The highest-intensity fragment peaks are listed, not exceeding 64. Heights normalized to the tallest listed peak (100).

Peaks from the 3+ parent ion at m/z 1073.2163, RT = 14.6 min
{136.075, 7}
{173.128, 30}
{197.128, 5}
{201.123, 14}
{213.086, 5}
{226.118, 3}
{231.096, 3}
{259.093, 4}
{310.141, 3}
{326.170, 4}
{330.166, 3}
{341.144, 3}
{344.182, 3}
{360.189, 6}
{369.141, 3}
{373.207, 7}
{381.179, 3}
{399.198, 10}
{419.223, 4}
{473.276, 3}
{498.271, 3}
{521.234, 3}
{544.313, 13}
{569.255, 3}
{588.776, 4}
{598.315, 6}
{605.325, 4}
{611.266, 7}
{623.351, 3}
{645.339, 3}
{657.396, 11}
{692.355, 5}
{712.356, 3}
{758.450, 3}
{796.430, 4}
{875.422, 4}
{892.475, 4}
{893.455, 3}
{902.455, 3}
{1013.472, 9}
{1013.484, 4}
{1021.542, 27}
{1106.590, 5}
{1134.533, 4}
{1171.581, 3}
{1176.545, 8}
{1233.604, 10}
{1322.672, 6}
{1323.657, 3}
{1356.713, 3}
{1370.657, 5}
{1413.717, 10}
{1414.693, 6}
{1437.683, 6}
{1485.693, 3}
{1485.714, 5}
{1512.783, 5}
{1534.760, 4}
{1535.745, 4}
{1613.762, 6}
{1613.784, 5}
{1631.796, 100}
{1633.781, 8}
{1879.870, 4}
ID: TVEEGAETPVYLALLPPDATEPQGQLVHDK
ID confidence: 0.90
Next best: none
PTMs: none; Formula: C143H225N35O49; Mass error: +2.5 ppm; Share of listed intensity explained: 67%; Backbone bonds with an ion: 12 of 29; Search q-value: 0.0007; Precursor neutral mass: 3216.627 Da; Stretches of unproven order: T1-V2, E4-V10, L12-L15, A19-E21, P22-Q23, G24-L26, H28-K30
Annotated peaks:
* 136.075 = immonium Y
* 173.128 = a2
* 197.128 = int PV
* 201.123 = b2
* 213.086 = int PD
* 226.118 = int PQ
* 231.096 = int ET
* 259.093 = int EE
* 310.141 = int PPD
* 330.166 = b3
* 360.189 = int PVY
* 381.179 = int PPDA
* 399.198 = y3
* 473.276 = int PVYL
* 498.271 = y4
* 544.313 = int PVYLA
* 569.255 = b6-H2O
* 611.266 = int PPDATE
* 623.351 = int PQGQLV
* 657.396 = int PVYLAL
* 796.430 = y7
* 1013.484 = b10
* 1021.542 = y9
* 1176.545 = b11
* 1233.604 = y11-H2O
* 1322.672 = y12
* 1437.683 = y13
* 1534.760 = y14
* 1613.784 = y15-H2O
* 1631.796 = y15

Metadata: Cell line proteomes, deep-scale with peptide fractionation; LC-MS/MS on an Orbitrap Fusion Lumos; reanalysed with MaxQuant. Proteins were proteolysed with trypsin. Spectra from Orbitrap Fusion Lumos.